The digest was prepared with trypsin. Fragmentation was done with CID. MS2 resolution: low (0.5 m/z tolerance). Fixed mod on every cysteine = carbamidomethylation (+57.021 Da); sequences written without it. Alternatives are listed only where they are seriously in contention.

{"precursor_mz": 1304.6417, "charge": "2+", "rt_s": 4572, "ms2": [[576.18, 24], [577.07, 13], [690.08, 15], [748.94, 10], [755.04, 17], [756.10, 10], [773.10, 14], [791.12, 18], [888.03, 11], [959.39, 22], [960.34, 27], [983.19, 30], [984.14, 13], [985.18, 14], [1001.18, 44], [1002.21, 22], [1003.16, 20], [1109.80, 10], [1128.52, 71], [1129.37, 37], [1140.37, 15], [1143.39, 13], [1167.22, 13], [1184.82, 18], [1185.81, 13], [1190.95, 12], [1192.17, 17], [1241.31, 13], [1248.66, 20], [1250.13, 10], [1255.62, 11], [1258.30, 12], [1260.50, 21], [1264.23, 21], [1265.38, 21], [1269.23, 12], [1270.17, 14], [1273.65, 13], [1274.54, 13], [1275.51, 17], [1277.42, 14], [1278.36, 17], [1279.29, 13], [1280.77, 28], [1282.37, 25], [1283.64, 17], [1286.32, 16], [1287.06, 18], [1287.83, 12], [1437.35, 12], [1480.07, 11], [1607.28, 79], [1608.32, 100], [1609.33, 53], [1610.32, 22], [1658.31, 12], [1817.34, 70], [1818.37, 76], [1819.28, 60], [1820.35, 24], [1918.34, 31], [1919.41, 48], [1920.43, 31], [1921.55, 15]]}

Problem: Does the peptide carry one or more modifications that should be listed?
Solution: The answer is no.

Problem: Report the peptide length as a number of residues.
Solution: It contains 23 residues.

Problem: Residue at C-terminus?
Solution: Lysine (K)

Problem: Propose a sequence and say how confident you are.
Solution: STSDWITPIPDDYNSQLVSLTQK [99%]

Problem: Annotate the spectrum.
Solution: 576.18 y5; 1280.77 y11; 1109.80 y19^2+; 1167.22 y20^2+ +D; 791.12 b7; 1001.18 b9 +PI; 1002.21 b9 isotope

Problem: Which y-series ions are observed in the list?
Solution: y5, y11, y19 and y20.

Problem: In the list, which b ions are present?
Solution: b7 and b9.